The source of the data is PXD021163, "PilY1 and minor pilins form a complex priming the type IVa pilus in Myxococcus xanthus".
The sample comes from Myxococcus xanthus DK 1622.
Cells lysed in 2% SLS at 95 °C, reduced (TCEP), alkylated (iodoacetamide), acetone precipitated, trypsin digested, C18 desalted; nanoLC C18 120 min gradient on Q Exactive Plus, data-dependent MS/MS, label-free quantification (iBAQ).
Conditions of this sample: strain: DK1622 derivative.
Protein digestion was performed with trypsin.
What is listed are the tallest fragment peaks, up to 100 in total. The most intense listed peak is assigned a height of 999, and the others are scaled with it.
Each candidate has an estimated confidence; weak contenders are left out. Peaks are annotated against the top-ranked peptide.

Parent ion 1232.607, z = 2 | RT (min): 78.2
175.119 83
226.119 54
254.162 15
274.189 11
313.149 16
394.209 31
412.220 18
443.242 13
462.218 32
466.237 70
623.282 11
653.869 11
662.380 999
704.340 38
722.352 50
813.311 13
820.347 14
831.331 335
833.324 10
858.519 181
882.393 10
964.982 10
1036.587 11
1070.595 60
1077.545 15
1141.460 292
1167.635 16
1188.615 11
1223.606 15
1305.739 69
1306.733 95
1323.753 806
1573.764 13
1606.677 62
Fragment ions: 175.119 is y1 | 274.189 is y2 | 858.519 is y7 | 1070.595 is y9 | 1323.753 is y11 | 662.380 is y11++ | 964.982 is y17++ | 1077.545 is y19++ | 623.282 is b5 | 722.352 is b6 | 882.393 is b7 | 1141.460 is b10 | 1606.677 is b14 | 443.242 is y3-NH3 | 1305.739 is y11-H2O | 1306.733 is y11-NH3 | 653.869 is y11-NH3++ | 704.340 is b6-H2O | 1223.606 is precursor-H2O++ | 226.119 is PQ internal | 254.162 is PR internal | 313.149 is PQS internal | 412.220 is PQSV internal | 466.237 is DPRP internal
Assignment: YFPQSVC[+57.0215]SGDPRPDSVVLWVR
Confidence: near certain
Runners-up: n/a
PTMs: carbamidomethylation on C7 | Molecular formula: C111H166N30O32S | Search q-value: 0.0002 | Source protein: Alkaline phosphatase (MXAN_1389, Q1DCH7) | Measured neutral mass: 2463.199 Da